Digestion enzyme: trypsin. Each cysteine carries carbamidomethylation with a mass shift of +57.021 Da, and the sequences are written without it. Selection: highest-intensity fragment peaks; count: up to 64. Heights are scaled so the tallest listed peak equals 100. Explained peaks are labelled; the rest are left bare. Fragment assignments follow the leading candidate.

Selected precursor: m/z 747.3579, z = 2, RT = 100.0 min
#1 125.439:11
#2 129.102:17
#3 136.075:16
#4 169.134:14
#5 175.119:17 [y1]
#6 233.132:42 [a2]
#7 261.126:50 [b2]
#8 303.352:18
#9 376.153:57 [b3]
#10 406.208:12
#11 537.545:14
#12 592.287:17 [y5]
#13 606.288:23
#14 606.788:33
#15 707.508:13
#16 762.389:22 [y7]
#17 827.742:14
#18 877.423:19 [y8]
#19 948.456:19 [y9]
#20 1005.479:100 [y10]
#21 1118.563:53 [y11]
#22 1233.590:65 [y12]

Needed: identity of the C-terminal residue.
Arginine, written R.

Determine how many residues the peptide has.
The peptide has 14 residues.

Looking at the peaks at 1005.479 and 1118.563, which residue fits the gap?
With a residue mass of 113.084, leucine or isoleucine (L/I) matches the gap of 113.084.

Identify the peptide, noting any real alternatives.
M(ox)LDLGADAVQMGTR
Conf.: 99%
Close rivals: none in contention

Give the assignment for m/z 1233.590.
The ion y12 accounts for m/z 1233.590: the last 12 residues (DLGADAVQMGTR), charge 1+.

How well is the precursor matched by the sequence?
The theoretical value, m/z 747.3580, yields a relative error of -0.1 ppm.

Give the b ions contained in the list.
b2 and b3.

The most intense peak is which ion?
mz=1005.479; ion=y10; description=the last 10 residues (GADAVQMGTR), charge 1+